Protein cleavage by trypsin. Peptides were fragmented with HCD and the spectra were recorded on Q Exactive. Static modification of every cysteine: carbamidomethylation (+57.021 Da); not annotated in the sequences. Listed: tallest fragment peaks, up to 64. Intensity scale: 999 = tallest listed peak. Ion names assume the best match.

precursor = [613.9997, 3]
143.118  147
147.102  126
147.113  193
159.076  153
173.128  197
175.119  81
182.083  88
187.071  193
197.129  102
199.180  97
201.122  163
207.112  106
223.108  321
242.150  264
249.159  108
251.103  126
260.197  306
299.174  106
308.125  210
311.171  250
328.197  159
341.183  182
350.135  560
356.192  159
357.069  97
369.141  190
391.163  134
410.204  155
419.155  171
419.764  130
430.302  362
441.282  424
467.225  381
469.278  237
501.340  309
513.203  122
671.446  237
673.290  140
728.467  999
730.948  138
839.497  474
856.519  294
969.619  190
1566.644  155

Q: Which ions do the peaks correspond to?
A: y1 = 147.11, b2 = 159.08, int(GLA) = 242.15, y2 = 260.20, int(LQG) = 299.17, int(SYG) = 308.13, b4-H2O = 341.18, int(YGE) = 350.14, int(LQGG) = 356.19, y4 = 430.30, y5 = 501.34, y7 = 671.45, y8 = 728.47, y9-NH3 = 839.50, y9 = 856.52, y10 = 969.62

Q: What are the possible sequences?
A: ASISYGEYLQGGLAGLIK, 99%

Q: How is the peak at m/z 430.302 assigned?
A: m/z 430.302: y4, the last 4 residues (GLIK), charge 1+.

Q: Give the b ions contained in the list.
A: b2.